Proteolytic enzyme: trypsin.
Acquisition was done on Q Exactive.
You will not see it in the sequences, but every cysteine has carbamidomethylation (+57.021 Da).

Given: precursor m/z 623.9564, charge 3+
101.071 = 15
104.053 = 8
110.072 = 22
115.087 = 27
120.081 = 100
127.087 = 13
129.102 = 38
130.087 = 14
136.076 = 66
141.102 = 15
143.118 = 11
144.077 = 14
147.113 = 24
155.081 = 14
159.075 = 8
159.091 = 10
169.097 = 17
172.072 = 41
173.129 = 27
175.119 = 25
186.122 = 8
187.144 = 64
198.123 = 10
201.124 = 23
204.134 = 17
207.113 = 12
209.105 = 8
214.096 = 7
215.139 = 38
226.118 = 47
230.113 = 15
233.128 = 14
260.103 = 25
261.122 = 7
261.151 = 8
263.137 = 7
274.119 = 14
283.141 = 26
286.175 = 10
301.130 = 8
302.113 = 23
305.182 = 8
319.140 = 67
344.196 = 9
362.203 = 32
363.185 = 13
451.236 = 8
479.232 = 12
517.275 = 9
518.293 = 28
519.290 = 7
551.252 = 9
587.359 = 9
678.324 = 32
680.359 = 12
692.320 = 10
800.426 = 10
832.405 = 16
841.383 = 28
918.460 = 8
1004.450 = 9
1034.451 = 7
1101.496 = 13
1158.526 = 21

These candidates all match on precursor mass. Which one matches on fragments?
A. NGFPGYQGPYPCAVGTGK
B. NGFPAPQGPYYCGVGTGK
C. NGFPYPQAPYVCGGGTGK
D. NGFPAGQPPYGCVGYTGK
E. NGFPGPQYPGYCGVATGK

B. The b and y ion matches total 6 for A, 14 for B, 6 for C, 11 for D and 5 for E.

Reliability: firm
Peak identities:
- immonium Q, 101.071
- immonium F, 120.081
- int GP-CO, 127.087
- y1-H2O, 129.102
- y1-NH3, 130.087
- immonium Y, 136.076
- int PA-CO, 141.102
- a2, 144.077
- y1, 147.113
- int GP, 155.081
- int GT, 159.075
- int PA, 169.097
- b2, 172.072
- y2-H2O, 186.122
- int PQ-CO, 198.123
- y2, 204.134
- int PQ, 226.118
- int PY-CO, 233.128
- int PY, 261.122
- int PQG, 283.141
- b3-H2O, 301.130
- b3-NH3, 302.113
- y3, 305.182
- b3, 319.140
- y4-H2O, 344.196
- y4, 362.203
- y6, 518.293
- y10++, 551.252
- y7, 678.324
- y13++, 692.320
- y8, 841.383
- y9, 1004.450
- y10, 1101.496
- y11, 1158.526